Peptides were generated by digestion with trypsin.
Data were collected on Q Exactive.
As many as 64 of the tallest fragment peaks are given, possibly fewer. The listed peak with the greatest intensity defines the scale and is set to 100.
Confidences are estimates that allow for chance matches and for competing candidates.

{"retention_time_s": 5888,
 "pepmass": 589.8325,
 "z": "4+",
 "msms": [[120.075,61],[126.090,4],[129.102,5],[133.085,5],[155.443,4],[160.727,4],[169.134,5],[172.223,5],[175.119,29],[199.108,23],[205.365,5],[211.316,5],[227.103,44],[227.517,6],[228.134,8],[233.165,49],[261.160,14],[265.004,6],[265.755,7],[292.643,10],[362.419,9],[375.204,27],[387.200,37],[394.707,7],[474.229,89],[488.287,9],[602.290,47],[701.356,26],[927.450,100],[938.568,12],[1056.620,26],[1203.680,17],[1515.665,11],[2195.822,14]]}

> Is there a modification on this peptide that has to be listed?
No.

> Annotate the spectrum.
| m/z | ion |
|---|---|
| 927.45 | y8 |
| 474.23 | y4 |
| 233.17 | a2 |
| 602.29 | y5 |
| 227.10 | PE internal |
| 387.20 | y3 |
| 175.12 | y1 |
| 375.20 | b3 |
| 701.36 | y6 |
| 1056.62 | b9 |
| 199.11 | PE-28 internal |
| 1203.68 | b10 |
| 261.16 | b2 |
| 292.64 | y5-18^2 |
| 488.29 | b4 |
| 228.13 | LN internal |

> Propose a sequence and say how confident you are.
* FLNLIKPVMFLLPEVQSPDR [near certain, 99%]